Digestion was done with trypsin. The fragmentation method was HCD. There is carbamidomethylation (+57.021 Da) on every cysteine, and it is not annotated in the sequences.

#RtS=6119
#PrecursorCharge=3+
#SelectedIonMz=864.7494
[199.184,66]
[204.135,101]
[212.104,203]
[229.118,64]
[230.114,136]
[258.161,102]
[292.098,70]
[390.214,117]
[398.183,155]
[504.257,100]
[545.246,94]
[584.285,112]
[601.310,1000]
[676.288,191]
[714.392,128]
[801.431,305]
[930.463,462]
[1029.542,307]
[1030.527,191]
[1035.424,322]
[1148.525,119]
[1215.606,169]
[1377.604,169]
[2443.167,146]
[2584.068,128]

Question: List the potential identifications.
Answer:
#1 PESTNFTEEITQWVESLPNWGK, 0.99

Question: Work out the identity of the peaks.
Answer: 204.135 y2, 212.104 internal PN, 229.118 internal VE, 230.114 internal TQ, 390.214 y3, 398.183 internal PNW, 504.257 y4, 584.285 y5-NH3, 601.310 y5, 676.288 b6, 714.392 y6, 801.431 y7, 930.463 y8, 1029.542 y9, 1035.424 b9, 1148.525 b10, 1215.606 y10, 1377.604 b12

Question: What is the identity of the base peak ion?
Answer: The peak at m/z 601.310 is y5: the last 5 residues (PNWGK), charge 1+.

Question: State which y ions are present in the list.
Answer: y2, y3, y4, y5, y6, y7, y8, y9 and y10.

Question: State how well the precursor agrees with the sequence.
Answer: The expected m/z is 864.7466, making the error +3.2 ppm.

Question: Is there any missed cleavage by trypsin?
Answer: It has none.